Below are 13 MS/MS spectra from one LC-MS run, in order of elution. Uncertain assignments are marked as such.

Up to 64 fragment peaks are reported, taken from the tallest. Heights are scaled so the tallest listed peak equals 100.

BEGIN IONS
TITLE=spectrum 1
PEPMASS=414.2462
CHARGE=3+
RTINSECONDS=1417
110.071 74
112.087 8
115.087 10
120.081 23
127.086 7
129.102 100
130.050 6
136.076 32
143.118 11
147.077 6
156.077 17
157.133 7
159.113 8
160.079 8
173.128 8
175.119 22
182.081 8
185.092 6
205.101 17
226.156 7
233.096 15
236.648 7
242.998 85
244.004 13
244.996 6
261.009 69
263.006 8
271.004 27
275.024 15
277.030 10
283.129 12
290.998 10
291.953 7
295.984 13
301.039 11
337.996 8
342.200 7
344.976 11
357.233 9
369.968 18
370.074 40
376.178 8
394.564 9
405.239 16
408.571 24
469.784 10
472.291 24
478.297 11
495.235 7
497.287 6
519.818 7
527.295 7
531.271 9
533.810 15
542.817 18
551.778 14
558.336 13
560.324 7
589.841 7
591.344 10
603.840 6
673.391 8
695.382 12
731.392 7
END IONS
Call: REGALRAALQR
Assignment confidence: 90%
Modifications: none; Cleavages seen: 6 of 10; Taxon: Homo sapiens
Fragment annotation: 175.119: y1+ | 558.336: y5+ | 478.297: y9++ | 542.817: y10++ | 527.295: b5+ | 342.200: b6++ | 469.784: b9++ | 533.810: b10++ | 408.571: precursor-NH3+++ | 112.087: R-NH3 immonium

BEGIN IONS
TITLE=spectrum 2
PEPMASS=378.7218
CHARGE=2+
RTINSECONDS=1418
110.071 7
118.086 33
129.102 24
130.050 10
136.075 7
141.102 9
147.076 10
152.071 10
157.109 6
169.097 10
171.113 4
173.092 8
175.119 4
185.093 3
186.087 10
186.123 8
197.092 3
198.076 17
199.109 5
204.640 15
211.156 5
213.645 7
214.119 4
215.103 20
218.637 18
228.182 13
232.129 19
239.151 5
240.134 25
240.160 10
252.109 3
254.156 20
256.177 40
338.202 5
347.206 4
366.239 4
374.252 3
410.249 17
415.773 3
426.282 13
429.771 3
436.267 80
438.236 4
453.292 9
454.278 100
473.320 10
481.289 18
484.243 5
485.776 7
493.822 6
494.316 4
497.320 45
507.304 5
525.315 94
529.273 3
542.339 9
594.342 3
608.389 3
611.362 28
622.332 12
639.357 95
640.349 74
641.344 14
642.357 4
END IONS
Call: RVPTANV
Assignment confidence: 65%
Competing matches: something else, 35%
Fragment annotation: 118.086: y1+ | 232.129: y2+ | 256.177: b2+ | 454.278: b4+ | 525.315: b5+ | 639.357: b6+ | 214.119: y2-H2O+ | 215.103: y2-NH3+ | 484.243: y5-NH3+ | 239.151: b2-NH3+ | 436.267: b4-H2O+ | 218.637: b4-H2O++ | 507.304: b5-H2O+ | 254.156: b5-H2O++ | 622.332: b6-NH3+ | 228.182: a2+ | 426.282: a4+ | 497.320: a5+ | 611.362: a6+ | 171.113: internal PT-CO | 173.092: internal TA | 186.087: internal AN | 199.109: internal PT

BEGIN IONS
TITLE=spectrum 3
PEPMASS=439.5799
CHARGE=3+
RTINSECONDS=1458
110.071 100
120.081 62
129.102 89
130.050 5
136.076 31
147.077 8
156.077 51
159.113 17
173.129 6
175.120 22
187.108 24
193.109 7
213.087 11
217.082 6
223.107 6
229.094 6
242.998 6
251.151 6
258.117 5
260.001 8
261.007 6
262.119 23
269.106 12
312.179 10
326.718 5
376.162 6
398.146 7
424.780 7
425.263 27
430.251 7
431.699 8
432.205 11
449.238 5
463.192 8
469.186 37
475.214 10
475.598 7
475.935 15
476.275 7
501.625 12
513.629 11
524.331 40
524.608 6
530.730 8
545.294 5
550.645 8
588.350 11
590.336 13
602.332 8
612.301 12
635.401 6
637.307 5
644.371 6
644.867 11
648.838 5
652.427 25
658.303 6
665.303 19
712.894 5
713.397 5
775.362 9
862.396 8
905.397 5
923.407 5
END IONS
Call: HMEAPVKVIHR
Assignment confidence: 99%
Modifications: none; Cleavages seen: 9 of 10; Taxon: Homo sapiens
Fragment annotation: 175.120: y1+ | 312.179: y2+ | 425.263: y3+ | 524.331: y4+ | 652.427: y5+ | 326.718: y5++ | 424.780: y7++ | 590.336: y10++ | 269.106: b2+ | 398.146: b3+ | 469.186: b4+ | 665.303: b6+ | 635.401: y5-NH3+ | 110.071: H immonium
Probably mixed in: FNNSPDESSYYRHH (4+, m/z 438.94): 156.077: y1+ | 262.119: b2+ | 376.162: b3+ | 449.238: y3+ | 463.192: b4+ | 612.301: y4+ | 775.362: y5+ | 862.396: y6+

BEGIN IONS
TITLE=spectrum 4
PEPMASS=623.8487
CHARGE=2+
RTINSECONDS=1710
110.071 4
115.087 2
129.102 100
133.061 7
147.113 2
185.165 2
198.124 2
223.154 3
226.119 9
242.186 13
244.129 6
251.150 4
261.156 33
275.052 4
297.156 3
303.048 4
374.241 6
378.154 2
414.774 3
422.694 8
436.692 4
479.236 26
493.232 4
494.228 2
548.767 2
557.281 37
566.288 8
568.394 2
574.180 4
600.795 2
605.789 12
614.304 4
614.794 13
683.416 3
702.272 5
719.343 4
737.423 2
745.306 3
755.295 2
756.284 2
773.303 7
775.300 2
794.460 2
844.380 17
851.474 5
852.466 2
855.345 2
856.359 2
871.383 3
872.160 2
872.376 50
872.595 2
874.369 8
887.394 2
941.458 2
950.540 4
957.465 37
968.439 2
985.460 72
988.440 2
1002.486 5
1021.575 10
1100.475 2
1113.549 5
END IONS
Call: PQAVNSIAKRY
Assignment confidence: 90%
Modifications: none; Cleavages seen: 4 of 10; Taxon: Homo sapiens
Fragment annotation: 737.423: y6+ | 851.474: y7+ | 950.540: y8+ | 1021.575: y9+ | 226.119: b2+ | 297.156: b3+ | 198.124: a2+

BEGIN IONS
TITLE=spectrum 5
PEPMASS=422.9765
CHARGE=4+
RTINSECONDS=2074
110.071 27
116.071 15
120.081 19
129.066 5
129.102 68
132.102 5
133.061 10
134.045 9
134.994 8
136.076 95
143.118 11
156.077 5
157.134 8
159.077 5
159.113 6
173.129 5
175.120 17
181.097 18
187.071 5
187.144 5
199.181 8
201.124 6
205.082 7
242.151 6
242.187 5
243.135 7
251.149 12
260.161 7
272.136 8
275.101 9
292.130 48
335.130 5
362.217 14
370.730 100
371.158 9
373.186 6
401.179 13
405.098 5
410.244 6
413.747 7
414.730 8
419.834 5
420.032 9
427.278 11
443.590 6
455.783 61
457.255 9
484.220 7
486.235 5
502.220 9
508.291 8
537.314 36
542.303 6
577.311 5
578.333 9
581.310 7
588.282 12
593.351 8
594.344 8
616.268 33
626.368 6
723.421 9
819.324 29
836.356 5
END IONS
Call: RDETNYGIPQRALR
Assignment confidence: 99%
Modifications: none; Cleavages seen: 8 of 13; Taxon: Homo sapiens
Fragment annotation: 175.120: y1+ | 370.730: y6++ | 427.278: y7++ | 455.783: y8++ | 537.314: y9++ | 594.344: y10++ | 272.136: b2+ | 401.179: b3+ | 502.220: b4+ | 616.268: b5+ | 836.356: b7+ | 626.368: y5-NH3+ | 723.421: y6-NH3+ | 362.217: y6-NH3++ | 484.220: b4-H2O+ | 819.324: b7-NH3+ | 373.186: a3+ | 136.076: Y immonium

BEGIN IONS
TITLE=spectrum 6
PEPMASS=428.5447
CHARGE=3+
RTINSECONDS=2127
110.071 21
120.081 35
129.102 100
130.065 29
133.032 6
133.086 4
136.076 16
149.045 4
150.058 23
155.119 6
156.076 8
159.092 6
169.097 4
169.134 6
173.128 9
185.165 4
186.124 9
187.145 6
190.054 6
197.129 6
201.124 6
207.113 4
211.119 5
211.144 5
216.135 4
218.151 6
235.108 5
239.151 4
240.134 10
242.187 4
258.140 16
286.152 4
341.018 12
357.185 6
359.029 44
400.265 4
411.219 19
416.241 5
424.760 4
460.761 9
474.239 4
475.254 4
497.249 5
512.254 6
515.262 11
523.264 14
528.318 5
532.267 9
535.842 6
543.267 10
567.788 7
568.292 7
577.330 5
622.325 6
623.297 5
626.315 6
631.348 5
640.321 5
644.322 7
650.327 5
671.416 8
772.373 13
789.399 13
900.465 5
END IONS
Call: AREWTQKYAM
Assignment confidence: 99%
Modifications: none; Cleavages seen: 7 of 9
Fragment annotation: 150.058: y1+ | 512.254: y4+ | 640.321: y5+ | 357.185: b3+ | 543.267: b4+ | 644.322: b5+ | 772.373: b6+ | 900.465: b7+ | 532.267: b8++ | 567.788: b9++ | 211.119: b2-NH3+ | 523.264: b8-H2O++ | 136.076: Y immonium | 159.092: W immonium | 568.292: b9++ iso1

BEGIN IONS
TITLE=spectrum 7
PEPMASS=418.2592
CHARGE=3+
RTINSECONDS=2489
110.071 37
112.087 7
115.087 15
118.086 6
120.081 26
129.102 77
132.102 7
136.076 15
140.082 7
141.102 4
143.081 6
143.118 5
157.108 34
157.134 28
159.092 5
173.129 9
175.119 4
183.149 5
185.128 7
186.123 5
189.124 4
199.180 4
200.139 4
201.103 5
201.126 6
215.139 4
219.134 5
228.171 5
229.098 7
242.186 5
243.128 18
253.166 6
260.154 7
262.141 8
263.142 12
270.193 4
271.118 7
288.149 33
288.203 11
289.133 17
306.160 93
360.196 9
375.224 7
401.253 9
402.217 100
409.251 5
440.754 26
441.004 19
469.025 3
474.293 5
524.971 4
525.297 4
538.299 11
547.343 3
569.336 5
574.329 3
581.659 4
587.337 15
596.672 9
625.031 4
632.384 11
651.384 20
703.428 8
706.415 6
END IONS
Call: AAQVKAPLVLKD
Assignment confidence: 90%
Modifications: none; Cleavages seen: 5 of 11; Taxon: Homo sapiens
Fragment annotation: 262.141: y2+ | 375.224: y3+ | 474.293: y4+ | 143.081: b2+ | 569.336: b6+ | 115.087: a2+

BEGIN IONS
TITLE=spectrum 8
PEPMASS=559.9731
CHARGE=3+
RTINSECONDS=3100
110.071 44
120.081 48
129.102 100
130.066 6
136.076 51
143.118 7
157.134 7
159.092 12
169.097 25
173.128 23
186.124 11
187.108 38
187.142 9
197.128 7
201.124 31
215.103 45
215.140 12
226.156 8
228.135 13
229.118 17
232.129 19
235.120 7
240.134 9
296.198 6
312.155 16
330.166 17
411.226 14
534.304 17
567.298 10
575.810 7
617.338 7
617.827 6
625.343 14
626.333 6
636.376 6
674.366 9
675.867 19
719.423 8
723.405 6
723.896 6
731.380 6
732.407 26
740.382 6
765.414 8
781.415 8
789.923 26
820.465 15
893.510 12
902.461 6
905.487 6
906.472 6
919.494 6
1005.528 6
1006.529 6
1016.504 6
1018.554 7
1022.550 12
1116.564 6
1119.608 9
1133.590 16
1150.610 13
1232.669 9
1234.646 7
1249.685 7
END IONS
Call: VDLTVQEKEKYLNV
Assignment confidence: 99%
Modifications: none; Cleavages seen: 10 of 13; Taxon: Homo sapiens
Fragment annotation: 232.129: y2+ | 636.376: y5+ | 765.414: y6+ | 893.510: y7+ | 1022.550: y8+ | 1150.610: y9+ | 575.810: y9++ | 1249.685: y10+ | 625.343: y10++ | 675.867: y11++ | 732.407: y12++ | 789.923: y13++ | 215.103: b2+ | 723.896: b12++ | 1005.528: y8-NH3+ | 1133.590: y9-NH3+ | 567.298: y9-NH3++ | 723.405: y12-H2O++ | 781.415: y13-NH3++ | 411.226: b4-H2O+ | 187.108: a2+ | 312.155: internal DLT-H2O | 330.166: internal DLT | 136.076: Y immonium | 1006.529: y8-NH3+ iso1

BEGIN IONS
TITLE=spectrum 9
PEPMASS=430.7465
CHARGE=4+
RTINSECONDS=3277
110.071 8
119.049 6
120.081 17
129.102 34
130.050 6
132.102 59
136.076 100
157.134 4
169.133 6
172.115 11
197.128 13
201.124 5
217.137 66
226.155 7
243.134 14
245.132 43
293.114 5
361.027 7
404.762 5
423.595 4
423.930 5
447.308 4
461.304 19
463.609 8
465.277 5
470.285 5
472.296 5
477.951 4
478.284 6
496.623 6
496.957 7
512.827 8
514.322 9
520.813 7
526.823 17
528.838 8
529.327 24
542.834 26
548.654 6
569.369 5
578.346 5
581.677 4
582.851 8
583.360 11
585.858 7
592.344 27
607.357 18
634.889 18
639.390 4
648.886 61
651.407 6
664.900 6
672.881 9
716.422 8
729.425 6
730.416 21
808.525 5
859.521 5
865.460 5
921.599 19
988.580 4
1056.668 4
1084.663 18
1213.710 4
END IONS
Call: MLMPKKNRIAIYEL
Assignment confidence: 90%
Modifications: none; Cleavages seen: 5 of 13; Taxon: Homo sapiens
Fragment annotation: 132.102: y1+ | 245.132: b2+ | 592.344: b10++ | 648.886: b11++ | 730.416: b12++ | 243.134: y2-H2O+ | 217.137: a2+ | 226.155: internal PK | 293.114: internal YE | 136.076: Y immonium

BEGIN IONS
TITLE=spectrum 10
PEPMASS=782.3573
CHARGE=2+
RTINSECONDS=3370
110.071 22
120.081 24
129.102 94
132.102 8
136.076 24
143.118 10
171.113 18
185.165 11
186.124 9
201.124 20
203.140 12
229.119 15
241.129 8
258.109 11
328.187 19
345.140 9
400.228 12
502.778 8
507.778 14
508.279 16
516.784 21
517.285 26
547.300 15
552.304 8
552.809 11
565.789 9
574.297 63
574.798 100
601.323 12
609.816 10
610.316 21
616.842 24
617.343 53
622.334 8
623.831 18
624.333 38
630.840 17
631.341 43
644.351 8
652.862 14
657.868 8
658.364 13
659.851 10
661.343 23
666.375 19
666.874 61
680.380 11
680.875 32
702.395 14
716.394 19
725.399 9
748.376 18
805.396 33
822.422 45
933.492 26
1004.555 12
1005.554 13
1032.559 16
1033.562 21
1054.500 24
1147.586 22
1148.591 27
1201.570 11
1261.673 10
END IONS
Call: SSTSFGGSGMGNFKSI
Assignment confidence: 60%
Competing matches: something else, 40%
Fragment annotation: 132.102: y1+ | 1054.500: y11+ | 1201.570: y12+ | 201.124: y2-H2O+ | 258.109: b3-H2O+ | 345.140: b4-H2O+ | 120.081: F immonium
Probably mixed in: TRAAFNSGKVDIVAI (2+, m/z 781.44): 203.140: y2+ | 400.228: b4+ | 547.300: b5+ | 661.343: b6+ | 748.376: b7+ | 805.396: b8+ | 933.492: b9+ | 1032.559: b10+ | 1147.586: b11+

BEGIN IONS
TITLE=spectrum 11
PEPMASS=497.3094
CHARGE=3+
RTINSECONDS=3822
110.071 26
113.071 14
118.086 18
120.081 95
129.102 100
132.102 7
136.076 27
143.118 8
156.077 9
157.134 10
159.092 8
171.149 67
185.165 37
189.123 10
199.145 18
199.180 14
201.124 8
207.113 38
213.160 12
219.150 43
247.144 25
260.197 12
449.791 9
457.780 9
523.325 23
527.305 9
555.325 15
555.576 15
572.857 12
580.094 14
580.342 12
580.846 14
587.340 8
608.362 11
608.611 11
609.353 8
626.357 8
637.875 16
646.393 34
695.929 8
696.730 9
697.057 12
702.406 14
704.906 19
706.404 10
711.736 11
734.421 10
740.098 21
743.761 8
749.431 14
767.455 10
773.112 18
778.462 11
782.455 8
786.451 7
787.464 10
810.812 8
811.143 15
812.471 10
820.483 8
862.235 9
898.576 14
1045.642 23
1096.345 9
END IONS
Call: VVFVFGPDKKLKL
Assignment confidence: 99%
Modifications: none; Cleavages seen: 7 of 12; Taxon: Homo sapiens
Fragment annotation: 132.102: y1+ | 260.197: y2+ | 898.576: y8+ | 449.791: y8++ | 1045.642: y9+ | 523.325: y9++ | 572.857: y10++ | 646.393: y11++ | 695.929: y12++ | 199.145: b2+ | 637.875: y11-NH3++ | 171.149: a2+ | 120.081: F immonium

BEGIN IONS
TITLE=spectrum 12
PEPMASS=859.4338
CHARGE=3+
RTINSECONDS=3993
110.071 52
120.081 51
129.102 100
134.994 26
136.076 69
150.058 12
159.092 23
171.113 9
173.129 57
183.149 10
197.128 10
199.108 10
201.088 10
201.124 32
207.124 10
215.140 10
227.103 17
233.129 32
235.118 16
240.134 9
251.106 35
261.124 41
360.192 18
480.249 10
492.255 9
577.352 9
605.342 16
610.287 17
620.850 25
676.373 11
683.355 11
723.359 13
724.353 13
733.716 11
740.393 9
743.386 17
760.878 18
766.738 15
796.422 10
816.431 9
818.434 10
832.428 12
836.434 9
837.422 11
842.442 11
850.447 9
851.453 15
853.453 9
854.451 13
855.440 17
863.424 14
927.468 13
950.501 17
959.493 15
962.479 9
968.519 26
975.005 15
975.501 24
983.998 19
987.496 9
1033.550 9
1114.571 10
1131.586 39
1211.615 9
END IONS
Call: VTGPHLYSIYPHGSTDKLPYVTM
Assignment confidence: 99%
Modifications: none; Cleavages seen: 12 of 22; Taxon: Homo sapiens
Fragment annotation: 150.058: y1+ | 251.106: y2+ | 610.287: y5+ | 851.453: y7+ | 1211.615: y11+ | 723.359: y13++ | 201.124: b2+ | 492.255: b5+ | 605.342: b6+ | 855.440: b8+ | 968.519: b9+ | 1131.586: b10+ | 683.355: b12++ | 863.424: b16++ | 927.468: b17++ | 983.998: b18++ | 240.134: b3-H2O+ | 837.422: b8-H2O+ | 950.501: b9-H2O+ | 975.005: b18-H2O++ | 975.501: b18-NH3++ | 173.129: a2+ | 207.124: internal PH-CO | 233.129: internal YP-CO | 235.118: internal PH | 261.124: internal YP | 360.192: internal PYV | 110.071: H immonium | 136.076: Y immonium

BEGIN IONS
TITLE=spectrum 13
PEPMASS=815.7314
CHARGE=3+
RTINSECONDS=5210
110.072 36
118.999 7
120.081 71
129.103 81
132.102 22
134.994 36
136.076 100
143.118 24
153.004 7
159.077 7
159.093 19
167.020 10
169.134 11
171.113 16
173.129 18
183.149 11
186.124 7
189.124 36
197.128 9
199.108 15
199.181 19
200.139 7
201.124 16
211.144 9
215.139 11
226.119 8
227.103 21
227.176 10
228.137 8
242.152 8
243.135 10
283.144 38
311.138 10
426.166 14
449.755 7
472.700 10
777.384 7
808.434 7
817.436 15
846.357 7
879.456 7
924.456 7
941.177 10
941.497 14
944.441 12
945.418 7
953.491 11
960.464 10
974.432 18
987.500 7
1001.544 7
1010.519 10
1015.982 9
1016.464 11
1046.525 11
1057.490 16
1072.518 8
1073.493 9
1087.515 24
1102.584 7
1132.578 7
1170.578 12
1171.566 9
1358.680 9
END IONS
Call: YFDYKEQLPESAYMHQLLGL
Assignment confidence: 90%
Modifications: none; Cleavages seen: 8 of 19; Taxon: Homo sapiens
Fragment annotation: 132.102: y1+ | 189.124: y2+ | 1132.578: y10+ | 1358.680: y12+ | 1010.519: y17++ | 311.138: b2+ | 426.166: b3+ | 846.357: b6+ | 974.432: b7+ | 1087.515: b8+ | 171.113: y2-H2O+ | 283.144: a2+ | 110.072: H immonium | 120.081: F immonium | 136.076: Y immonium

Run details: Species in the dataset: Escherichia coli and Homo sapiens. Recorded for this sample: strain: A549; material: cells. There was no protease digestion in this experiment. Instrument: Orbitrap Exploris 480, HCD.